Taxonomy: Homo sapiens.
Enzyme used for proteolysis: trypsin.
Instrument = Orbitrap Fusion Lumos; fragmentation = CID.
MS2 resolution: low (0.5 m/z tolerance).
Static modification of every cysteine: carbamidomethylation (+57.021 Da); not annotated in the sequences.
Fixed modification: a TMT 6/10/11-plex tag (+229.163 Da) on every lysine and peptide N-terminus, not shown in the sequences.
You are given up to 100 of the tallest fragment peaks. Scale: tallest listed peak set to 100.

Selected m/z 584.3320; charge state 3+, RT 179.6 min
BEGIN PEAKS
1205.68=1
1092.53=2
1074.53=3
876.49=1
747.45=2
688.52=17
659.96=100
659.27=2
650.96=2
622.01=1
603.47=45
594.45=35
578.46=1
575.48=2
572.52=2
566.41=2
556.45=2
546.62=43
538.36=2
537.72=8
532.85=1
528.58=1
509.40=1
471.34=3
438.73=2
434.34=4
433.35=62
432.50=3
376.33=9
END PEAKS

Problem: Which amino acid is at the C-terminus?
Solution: K, that is, lysine.

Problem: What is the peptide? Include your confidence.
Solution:
1. CFPLEDTLLGK (near certain, 99%)

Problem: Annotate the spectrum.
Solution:
ion	m/z
y1	376.33
y2	433.35
y2 13C	434.34
b7-H2O^2+	537.72
b7^2+ or y3	546.62
b8-H2O^2+	594.45
b8^2+	603.47
b9^2+	659.96
b10^2+	688.52
b4	747.45
b5	876.49
b7-H2O	1074.53
b7	1092.53
b8	1205.68

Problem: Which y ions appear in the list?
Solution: y1 and y2.

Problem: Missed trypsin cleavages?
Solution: No missed cleavages.

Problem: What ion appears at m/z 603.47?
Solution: At m/z 603.47: b8^2+, corresponding to the first 8 residues (CFPLEDTL), charge 2+.

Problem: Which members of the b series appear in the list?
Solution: b4, b5, b7, b8, b9 and b10.